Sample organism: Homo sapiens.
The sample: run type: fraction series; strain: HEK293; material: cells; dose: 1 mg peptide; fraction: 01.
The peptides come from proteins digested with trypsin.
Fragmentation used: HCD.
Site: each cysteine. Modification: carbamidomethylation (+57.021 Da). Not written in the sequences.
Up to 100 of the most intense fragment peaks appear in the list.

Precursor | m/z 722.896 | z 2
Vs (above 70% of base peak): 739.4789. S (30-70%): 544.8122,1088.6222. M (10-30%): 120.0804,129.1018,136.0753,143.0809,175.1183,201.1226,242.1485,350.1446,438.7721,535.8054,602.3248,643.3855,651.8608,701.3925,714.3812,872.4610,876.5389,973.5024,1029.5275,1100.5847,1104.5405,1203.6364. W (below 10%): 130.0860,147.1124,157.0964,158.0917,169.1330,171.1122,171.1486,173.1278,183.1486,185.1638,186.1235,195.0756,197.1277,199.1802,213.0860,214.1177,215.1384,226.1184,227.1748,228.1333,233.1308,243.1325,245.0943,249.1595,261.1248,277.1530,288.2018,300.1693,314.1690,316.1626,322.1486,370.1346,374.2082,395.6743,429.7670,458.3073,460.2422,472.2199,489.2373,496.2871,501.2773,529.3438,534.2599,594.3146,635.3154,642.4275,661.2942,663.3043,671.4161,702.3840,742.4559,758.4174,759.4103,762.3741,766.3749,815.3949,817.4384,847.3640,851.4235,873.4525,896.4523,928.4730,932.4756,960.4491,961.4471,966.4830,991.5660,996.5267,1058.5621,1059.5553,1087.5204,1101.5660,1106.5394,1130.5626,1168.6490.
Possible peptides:
1. (+43.01)-VVDPDHPLAALVR | 99%
Monoisotopic mass: 1443.7834 Da | Protein match: Splicing factor, suppressor of white-apricot homolog (SFSWAP, Q12872) | Protein's organism: Homo sapiens
Ions assigned:
739.4789: y7
544.8122: y10++
1088.6222: y10
175.1183: y1
876.5389: y8
438.7721: y8++
602.3248: y11++
143.0809: b1
350.1446: internal PDH
535.8054: y10-H2O++
1203.6364: y11
714.3812: precursor-NH3++
651.8608: y12++
242.1485: b2
529.3438: y5
213.0860: internal DP
991.5660: y9
642.4275: y6
458.3073: y4
496.2871: y9++
158.0917: y1-NH3